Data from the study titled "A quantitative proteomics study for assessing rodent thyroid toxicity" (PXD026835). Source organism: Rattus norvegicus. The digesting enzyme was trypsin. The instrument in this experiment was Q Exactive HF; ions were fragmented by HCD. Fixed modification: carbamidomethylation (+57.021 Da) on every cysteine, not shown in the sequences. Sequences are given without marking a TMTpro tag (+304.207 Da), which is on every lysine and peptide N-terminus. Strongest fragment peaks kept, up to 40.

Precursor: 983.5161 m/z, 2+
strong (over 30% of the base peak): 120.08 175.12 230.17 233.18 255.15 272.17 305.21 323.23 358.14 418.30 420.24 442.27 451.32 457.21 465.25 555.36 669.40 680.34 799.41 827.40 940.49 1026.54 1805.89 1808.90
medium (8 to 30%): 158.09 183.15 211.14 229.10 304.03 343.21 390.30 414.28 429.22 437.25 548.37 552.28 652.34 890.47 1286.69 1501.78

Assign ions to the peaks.
y1 +R at 175.12; y2 +P at 272.17; y3 +A at 343.21; y6 +VIN at 669.40; y9 +PME at 1026.54; y11 +FI at 1286.69; y13 +SQ at 1501.78; b1 +C at 465.25; b2 +S at 552.28; b3 +Q at 680.34; b4 +F at 827.40; b5 +I at 940.49; y1-NH3 at 158.09; y2-NH3 at 255.15; a1 at 437.25; a3 at 652.34; a4 at 799.41; int(IP-CO) at 183.15; int(IP) at 211.14; int(PM) at 229.10; int(PME) at 358.14; int(PMEV) at 457.21; imm F at 120.08; tag ion at 305.21

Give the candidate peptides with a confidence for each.
CSQFIPMEVINAPR [0.99]